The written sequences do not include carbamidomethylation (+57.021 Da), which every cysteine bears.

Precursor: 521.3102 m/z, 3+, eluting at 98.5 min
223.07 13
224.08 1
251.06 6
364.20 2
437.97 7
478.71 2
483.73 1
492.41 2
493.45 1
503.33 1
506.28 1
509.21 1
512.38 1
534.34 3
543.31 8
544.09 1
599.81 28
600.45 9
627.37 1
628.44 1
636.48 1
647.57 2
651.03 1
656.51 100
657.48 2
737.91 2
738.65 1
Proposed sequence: SYILEAIK[+8.0142]DSLK[+8.0142]R[+10.0083] (99%)
Mods: a heavy SILAC label on K8, a heavy SILAC label on K12 and a heavy SILAC label on R13; Formula: C51[13C]18H118N10[15N]8O21; Error: +0.1 ppm; Protein: S1 RNA binding domain protein (NWMN_1969, A0A0H3KHW5); Residues: 261-273; Protein's organism: Staphylococcus aureus; Stretches of unproven order: A6-R13
Fragment matches:
a2+	223.07
b2+	251.06
b3+	364.20
y11+++	437.97
y8++	478.71
y12+++	492.41
y9-H2O++	534.34
y9++	543.31
y10++	599.81
y11-H2O++	647.57
y11++	656.51
y12++	737.91

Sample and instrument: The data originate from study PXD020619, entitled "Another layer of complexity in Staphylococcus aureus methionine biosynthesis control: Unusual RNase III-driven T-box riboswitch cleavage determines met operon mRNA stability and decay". The sample material stems from Staphylococcus aureus subsp. aureus str. Newman. Proteins were proteolysed with trypsin. Fragment ions were generated by CID. Fragments were measured at unit resolution, so match them within 0.5 m/z.